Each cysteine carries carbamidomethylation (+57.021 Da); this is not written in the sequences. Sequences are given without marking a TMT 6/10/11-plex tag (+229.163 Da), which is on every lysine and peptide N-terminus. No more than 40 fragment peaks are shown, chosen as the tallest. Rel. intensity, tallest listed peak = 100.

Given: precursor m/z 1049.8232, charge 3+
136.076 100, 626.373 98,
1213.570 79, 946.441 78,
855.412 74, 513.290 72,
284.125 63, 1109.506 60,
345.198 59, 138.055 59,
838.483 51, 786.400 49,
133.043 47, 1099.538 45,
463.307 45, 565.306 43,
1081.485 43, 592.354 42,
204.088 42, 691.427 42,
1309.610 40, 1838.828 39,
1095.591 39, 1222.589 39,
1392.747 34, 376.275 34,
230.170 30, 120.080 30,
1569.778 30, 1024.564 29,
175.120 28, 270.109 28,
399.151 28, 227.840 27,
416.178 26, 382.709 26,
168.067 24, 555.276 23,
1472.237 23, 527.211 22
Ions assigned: [(175.120, "y1 +R"), (565.306, "y4 +NYL"), (1099.538, "y8"), (1213.570, "y9 +N"), (1569.778, "y12 +EQV"), (1838.828, "y15 +PGD"), (345.198, "b1 +D"), (513.290, "b3 +PA"), (626.373, "b4 +L"), (786.400, "b5 +C"), (946.441, "b6 +C"), (1109.506, "b7 +Y"), (1222.589, "b8 +L"), (1309.610, "b9 +S"), (270.109, "internal PGD"), (399.151, "internal PGDE"), (527.211, "internal PGDEQ"), (120.080, "imm(F)"), (133.043, "imm(C(cam))"), (136.076, "imm(Y)"), (230.170, "tag ion")]
Call: DPALCCYLSPGDEQVNCFNINYLR
Estimated confidence: near certain
Modifications: only the fixed ones
Chemical formula: C133[13C]4H208N35[15N]O43S3
Monoisotopic mass: 3146.4463 Da
Precursor mass error: +0.5 ppm
Explained intensity: 58%
Bonds covered: 13 of 23
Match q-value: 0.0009
Protein: Extracellular matrix protein 1 (ECM1, Q16610)
Taxon: Homo sapiens
Measured neutral mass: 3146.448 Da
Stretches of unproven order: P2-A3, P10-D12, E13-V15, C17-I20, N21-L23

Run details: Organism(s): Homo sapiens. The study characterizes the vitreous proteome and phosphoproteome of patients with idiopathic epiretinal membrane, compared with patients with idiopathic macular hole as controls, to find fibrosis-related biomarkers and therapeutic targets. Samples were TMT-labelled and pooled, with parallel reaction monitoring used for verification. Experimental condition: material: vitreous humor. enzyme=trypsin. Fragment spectra were generated by HCD and measured on Orbitrap Exploris 480.